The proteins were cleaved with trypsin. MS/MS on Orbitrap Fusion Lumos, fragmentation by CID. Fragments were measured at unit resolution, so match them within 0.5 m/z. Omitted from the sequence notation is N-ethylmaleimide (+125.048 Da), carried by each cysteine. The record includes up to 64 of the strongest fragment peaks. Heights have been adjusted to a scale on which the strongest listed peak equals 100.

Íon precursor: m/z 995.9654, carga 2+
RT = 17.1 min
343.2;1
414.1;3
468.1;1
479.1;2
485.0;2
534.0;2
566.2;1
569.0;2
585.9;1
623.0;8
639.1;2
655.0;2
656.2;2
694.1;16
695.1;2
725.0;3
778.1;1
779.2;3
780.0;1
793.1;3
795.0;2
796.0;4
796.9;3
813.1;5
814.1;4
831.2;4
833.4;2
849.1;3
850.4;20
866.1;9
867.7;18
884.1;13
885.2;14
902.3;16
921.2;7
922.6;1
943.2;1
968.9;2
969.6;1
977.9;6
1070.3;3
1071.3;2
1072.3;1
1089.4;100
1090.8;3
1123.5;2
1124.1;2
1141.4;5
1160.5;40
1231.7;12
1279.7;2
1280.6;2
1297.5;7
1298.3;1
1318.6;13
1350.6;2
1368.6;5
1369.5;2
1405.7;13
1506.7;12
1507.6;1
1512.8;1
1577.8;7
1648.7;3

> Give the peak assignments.
1089.4: y12, 1160.5: y13, 850.4: y9, 902.3: b10, 694.1: y7, 885.2: b10-NH3, 1405.7: y16, 1318.6: y15, 884.1: b10-H2O, 1506.7: y17, 1231.7: y14, 623.0: y6, 921.2: y10, 1577.8: y18, 1297.5: b15, 813.1: b9-H2O, 1141.4: b13, 1368.6: b16, 831.2: b9, 1070.3: b12, 1648.7: y19, 414.1: b4, 793.1: y8, 1369.5: b16 isotope, 479.1: y4, 655.0: b7-H2O, 1123.5: b13-H2O, 695.1: y7 isotope, 566.2: y5, 1507.6: y17 isotope

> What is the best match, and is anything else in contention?
* NNNAATSSAAPAAGVAGSSNMK (0.99)

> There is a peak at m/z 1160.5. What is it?
Identity of m/z 1160.5: y13 - the last 13 residues (APAAGVAGSSNMK), charge 1+.

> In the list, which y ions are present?
y4, y5, y6, y7, y8, y9, y10, y12, y13, y14, y15, y16, y17, y18 and y19.